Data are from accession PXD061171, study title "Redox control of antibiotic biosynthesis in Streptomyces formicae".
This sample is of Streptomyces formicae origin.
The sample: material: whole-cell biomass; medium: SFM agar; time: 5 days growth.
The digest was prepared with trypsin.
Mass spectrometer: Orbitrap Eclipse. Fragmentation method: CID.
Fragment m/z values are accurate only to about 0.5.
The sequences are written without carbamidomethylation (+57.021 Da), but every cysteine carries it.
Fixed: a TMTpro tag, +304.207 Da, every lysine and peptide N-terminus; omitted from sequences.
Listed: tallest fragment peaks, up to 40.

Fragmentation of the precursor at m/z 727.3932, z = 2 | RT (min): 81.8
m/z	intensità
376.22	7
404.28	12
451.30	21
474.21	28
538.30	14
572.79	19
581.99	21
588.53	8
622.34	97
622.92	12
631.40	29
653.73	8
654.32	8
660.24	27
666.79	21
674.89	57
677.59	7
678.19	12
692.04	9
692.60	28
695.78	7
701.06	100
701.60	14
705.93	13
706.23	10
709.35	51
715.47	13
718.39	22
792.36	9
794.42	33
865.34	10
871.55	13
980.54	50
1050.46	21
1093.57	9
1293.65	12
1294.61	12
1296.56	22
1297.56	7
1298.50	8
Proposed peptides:
* VFAGDADIWR: very high
Elemental formula: C61[13C]7H101N15[15N]2O18 | Calculated monoisotopic mass: 1452.7686 Da | Matched intensity: 36% | Source protein: ABC-type cobalamin/Fe3+-siderophores transport system, ATPase component (KY5_3420c, A0A291QA50) | Species: Streptomyces formicae
Labelled peaks: b(3) at 622.34, b(7) at 980.54, b(5) at 794.42, y(3) at 474.21, y(5) at 660.24, precursor-H2O^2 at 718.39, y(9) at 1050.46, b(1) at 404.28, b(6) at 865.34, b(8) at 1093.57, a(1) at 376.22